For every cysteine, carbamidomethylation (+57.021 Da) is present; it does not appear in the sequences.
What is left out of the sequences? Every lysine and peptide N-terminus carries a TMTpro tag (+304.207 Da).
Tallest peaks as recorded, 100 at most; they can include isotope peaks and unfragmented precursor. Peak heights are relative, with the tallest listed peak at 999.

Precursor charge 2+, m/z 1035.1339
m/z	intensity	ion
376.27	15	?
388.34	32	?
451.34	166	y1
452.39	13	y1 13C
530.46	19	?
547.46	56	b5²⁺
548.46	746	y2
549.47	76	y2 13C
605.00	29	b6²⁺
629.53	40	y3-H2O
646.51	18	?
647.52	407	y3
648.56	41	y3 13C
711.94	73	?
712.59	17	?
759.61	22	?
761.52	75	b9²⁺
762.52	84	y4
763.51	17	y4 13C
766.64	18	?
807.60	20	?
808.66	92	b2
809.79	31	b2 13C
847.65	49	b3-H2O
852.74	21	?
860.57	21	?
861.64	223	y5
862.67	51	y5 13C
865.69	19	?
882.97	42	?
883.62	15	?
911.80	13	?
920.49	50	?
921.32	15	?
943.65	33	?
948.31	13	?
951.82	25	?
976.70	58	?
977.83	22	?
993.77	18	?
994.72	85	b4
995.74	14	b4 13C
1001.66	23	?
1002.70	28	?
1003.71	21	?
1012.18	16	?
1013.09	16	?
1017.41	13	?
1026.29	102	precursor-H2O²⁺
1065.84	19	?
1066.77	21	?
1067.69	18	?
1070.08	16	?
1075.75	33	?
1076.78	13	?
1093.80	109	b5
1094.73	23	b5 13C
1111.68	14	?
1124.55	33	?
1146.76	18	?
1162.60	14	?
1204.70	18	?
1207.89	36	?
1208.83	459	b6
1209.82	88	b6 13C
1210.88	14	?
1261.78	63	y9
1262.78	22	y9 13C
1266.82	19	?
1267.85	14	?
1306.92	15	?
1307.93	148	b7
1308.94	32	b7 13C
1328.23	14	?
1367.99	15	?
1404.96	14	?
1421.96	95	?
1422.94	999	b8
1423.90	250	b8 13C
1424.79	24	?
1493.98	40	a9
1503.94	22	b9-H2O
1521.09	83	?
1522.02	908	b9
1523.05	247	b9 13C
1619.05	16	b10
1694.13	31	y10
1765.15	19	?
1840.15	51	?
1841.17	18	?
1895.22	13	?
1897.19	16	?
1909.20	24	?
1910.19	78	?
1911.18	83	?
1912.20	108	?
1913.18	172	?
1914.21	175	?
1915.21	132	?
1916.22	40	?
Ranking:
#1 AKGEVDVDVPK (99%)
Calculated mass: 2068.2350 Da
Precursor mass error: +8.8 ppm
Backbone bonds with an ion: 9 of 10
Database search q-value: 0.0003
Observed mass: 2068.253 Da
Order not shown by the fragments: G3-E4

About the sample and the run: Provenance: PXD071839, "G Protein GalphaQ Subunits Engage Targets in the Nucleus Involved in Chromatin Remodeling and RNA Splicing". This one is from Homo sapiens. Biotin labeling (500 µM, 1 h), streptavidin pulldown, on-bead trypsin digestion, TMT10plex labeling, high-pH reversed-phase fractionation into 8 fractions; nano-LC C18 on Orbitrap Fusion with multinotch SPS-MS3; Proteome Discoverer 2.4. The sample: strain: HEK293A; material: cells; extract: streptavidin pulldown of biotinylated proteins; multiplexed conditions: Galphaq(Q209L)-TurboID, Galphaq(wild type)-TurboID, TurboID-CaaX control. Digestion enzyme: trypsin. How were the spectra acquired? On Orbitrap Fusion, using CID. The fragment scans are low resolution (about ±0.5 m/z).